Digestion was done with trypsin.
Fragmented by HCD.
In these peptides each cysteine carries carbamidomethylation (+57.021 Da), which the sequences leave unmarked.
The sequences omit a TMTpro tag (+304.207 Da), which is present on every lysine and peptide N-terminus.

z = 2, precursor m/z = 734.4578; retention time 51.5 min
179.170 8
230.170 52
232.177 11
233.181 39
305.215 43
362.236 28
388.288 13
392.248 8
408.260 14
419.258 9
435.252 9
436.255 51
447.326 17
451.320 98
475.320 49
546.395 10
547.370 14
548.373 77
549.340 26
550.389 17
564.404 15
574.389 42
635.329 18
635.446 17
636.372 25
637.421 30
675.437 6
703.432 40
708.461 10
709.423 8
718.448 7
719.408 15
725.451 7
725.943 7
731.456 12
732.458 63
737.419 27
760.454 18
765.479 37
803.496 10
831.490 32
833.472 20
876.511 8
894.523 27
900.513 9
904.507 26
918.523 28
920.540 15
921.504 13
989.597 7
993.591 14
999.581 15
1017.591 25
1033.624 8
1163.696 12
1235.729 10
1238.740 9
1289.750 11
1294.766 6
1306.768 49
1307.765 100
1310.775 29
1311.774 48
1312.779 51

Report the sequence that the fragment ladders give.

With m/z 734.4578 and charge 2+, the precursor has a neutral mass of 1466.901 Da.

y ladder from the C-terminus, baseline water + proton = 19.018:
y1 451.320: +432.302 = K(+304.21)
y2 550.389: +99.069 = V
y3 637.421: +87.032 = S
y4 708.461: +71.040 = A
y5 765.479: +57.018 = G
y6 894.523: +129.044 = E
y7 993.591: +99.068 = V
Last y ion to whole peptide (MH+): 474.32 = maybe A + V, or G + L/I, after taking off the terminal +304.21; order not shown

Start at 1.007 (a proton) and follow the b series from the N-terminus:
b1 362.236: +361.229 = G with the terminal +304.21
b2 475.320: +113.084 = L/I
b3 574.389: +99.069 = V
b4 703.432: +129.043 = E
b5 760.454: +57.022 = G
b6 831.490: +71.036 = A
b7 918.523: +87.033 = S
b8 1017.591: +99.068 = V
End of the b ladder to MH+ - H2O: 432.31 = K(+304.21)

Assigned peptide GLVEGASVK, theoretical mass 1466.895 Da. Note that the steps do not separate L from I.

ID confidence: 99%
Fragment matches: {"305.215": "cleaved tag", "362.236": "b1", "447.326": "a2", "451.320": "y1", "475.320": "b2", "546.395": "a3", "550.389": "y2", "574.389": "b3", "637.421": "y3", "675.437": "a4", "703.432": "b4", "708.461": "y4", "725.451": "prec-H2O^2", "725.943": "prec-NH3^2", "760.454": "b5", "765.479": "y5", "803.496": "a6", "831.490": "b6", "876.511": "y6-H2O", "894.523": "y6", "900.513": "b7-H2O", "918.523": "b7", "989.597": "a8", "993.591": "y7", "999.581": "b8-H2O", "1017.591": "b8"}
Apparently also in the isolation window: MISTPSPK, charge 2, m/z 734.93; its peaks: y2 548.373, b2 549.340, b3 636.372, y4 732.458, b4 737.419, y6 920.540, b6 921.504, y7 1033.624